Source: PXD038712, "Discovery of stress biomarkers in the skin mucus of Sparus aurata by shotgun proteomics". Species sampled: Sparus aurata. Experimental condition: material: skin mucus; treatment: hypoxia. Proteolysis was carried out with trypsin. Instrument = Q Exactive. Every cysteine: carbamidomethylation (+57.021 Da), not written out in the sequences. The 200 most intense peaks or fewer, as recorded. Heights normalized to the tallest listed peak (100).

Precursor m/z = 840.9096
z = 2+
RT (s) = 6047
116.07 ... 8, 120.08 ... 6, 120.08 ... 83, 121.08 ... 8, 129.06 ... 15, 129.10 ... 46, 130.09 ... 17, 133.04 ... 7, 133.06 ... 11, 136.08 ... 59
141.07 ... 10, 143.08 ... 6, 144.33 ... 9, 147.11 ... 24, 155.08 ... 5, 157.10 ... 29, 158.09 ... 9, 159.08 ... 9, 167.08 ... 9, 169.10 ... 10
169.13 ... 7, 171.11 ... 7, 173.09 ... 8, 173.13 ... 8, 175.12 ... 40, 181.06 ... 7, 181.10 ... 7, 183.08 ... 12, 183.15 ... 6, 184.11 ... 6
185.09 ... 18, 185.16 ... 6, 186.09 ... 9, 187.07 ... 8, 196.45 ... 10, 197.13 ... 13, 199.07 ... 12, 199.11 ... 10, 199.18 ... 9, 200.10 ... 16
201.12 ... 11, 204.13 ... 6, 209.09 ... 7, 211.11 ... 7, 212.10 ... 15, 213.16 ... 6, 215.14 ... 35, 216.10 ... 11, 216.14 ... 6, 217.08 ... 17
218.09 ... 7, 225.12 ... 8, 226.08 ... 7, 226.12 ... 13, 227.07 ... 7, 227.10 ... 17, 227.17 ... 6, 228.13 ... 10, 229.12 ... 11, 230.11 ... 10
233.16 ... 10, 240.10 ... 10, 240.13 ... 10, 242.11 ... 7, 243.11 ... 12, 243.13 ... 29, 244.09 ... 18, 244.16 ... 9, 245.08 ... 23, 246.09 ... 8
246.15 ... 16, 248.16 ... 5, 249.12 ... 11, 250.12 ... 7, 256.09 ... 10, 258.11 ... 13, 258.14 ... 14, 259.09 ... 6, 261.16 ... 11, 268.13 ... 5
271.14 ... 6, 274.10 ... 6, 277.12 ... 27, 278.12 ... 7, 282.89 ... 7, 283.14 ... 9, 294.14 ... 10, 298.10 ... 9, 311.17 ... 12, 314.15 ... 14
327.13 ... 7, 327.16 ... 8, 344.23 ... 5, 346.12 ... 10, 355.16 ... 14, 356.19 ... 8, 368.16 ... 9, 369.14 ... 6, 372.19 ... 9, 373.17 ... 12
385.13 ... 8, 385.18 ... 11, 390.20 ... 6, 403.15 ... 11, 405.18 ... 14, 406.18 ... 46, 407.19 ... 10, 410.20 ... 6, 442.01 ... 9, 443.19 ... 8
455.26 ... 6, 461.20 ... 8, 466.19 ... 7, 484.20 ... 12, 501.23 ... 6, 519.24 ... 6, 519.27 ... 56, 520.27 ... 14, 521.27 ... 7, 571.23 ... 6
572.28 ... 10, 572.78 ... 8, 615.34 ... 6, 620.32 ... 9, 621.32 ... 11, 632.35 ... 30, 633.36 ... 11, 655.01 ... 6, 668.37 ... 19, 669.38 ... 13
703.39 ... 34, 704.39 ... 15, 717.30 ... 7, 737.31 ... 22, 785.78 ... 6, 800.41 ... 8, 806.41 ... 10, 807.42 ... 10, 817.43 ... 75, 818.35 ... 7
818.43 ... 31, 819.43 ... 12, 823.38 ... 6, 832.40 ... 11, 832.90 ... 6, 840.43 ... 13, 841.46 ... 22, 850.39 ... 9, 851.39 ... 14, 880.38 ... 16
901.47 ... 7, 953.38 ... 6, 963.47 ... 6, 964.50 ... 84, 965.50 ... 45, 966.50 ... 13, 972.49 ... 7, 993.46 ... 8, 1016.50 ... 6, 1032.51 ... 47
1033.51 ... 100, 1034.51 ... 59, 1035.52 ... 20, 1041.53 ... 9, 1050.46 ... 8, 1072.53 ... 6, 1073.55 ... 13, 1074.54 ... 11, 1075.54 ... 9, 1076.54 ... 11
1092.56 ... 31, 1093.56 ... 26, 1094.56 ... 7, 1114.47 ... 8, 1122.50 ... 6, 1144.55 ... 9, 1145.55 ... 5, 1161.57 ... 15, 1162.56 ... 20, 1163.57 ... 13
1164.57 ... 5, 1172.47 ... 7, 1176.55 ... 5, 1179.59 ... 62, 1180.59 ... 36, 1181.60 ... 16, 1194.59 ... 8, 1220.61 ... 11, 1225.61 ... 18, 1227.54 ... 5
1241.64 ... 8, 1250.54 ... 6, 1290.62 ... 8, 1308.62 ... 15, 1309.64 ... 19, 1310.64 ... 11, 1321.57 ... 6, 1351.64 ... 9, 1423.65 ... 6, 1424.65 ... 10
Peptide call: VGTDESQFNAILCAR (very likely)
Modifications: only the fixed ones | Molecular formula: C70H113N21O25S | Mass error: +6.5 ppm | Explained intensity: 43% | Bond coverage: 13 of 14 | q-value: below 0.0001 | Protein: Annexin (LOC115571266, A0A671XDR7) | Protein's organism: Sparus aurata | Order not fixed by the main ion series: V1-G2
Peak annotations: y8 = 964.50; immonium F = 120.08; y7 = 817.43; y10 = 1179.59; y4 = 519.27; a2 = 129.10; y3 = 406.18; y8 13C = 965.50; y1 = 175.12; y10 13C = 1180.59; y6 = 703.39; y9 = 1092.56; y7 13C = 818.43; y5 = 632.35; b2 = 157.10; y9 13C = 1093.56; internal DE = 245.08; y10-NH3 = 1162.56; internal TD = 217.08; y10 13C2 = 1181.60; y2 = 246.15; y6 13C = 704.39; y10-H2O = 1161.57; y11 = 1308.62; y4 13C = 520.27; b3 = 258.14; b4-H2O = 355.16; y10-NH3 13C = 1163.57; y8 13C2 = 966.50; y7 13C2 = 819.43; b4 = 373.17; b5-H2O = 484.20; internal TD-H2O = 199.07; internal SQ = 216.10; internal GTDE = 403.15; y5 13C = 633.36; internal GT-H2O = 141.07; y3 13C = 407.19; b3-H2O = 240.13; y12 13C = 1424.65; internal GTD-H2O = 256.09; internal TDE = 346.12; internal IL-CO = 199.18; y1-NH3 = 158.09; internal NA = 186.09; internal GT = 159.08; y7-NH3 = 800.41; immonium F 13C = 121.08; y11-H2O = 1290.62; y4 13C2 = 521.27; internal DE-H2O = 227.07; y9 13C2 = 1094.56; immonium C(cam) = 133.04; b7 = 717.30; internal IL = 227.17; y12 = 1423.65; b6-H2O = 571.23; internal GTD = 274.10; y10-NH3 13C2 = 1164.57
Likely also present: EIFEQPESVVNTMR (2+), giving b2 = 243.13; b3 = 390.20; y5 = 620.32; y7 = 806.41; y9 = 1032.51